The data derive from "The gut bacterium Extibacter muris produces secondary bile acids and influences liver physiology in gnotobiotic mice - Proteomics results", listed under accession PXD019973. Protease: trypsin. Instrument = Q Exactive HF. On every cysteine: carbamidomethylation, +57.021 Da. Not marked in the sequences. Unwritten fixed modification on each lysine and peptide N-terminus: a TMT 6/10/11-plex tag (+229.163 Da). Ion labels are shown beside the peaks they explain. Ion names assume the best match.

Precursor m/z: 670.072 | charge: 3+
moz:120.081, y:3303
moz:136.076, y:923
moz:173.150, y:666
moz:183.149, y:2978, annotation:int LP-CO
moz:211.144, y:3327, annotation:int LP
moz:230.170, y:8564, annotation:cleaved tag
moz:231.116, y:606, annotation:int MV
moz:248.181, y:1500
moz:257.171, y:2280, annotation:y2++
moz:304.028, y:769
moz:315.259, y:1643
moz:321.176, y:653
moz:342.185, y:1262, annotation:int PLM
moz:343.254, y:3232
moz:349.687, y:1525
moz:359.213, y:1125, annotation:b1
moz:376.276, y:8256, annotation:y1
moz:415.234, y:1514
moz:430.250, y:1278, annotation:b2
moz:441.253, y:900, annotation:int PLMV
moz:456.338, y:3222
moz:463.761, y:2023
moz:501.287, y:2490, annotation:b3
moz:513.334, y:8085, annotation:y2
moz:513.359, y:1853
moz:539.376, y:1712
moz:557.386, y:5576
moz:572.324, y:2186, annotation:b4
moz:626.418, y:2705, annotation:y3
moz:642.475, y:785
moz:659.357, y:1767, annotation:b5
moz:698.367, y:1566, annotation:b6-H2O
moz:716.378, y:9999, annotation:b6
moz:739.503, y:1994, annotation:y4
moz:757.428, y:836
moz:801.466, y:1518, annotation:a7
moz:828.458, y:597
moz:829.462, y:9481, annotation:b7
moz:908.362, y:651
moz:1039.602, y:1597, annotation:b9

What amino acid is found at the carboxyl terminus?
Lysine (K)

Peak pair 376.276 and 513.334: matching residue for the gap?
The gap amounts to 137.058; the matching residue is histidine (H) at residue mass 137.059.

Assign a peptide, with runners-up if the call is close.
EAAASGLPLMVIIHK (secure, 99%)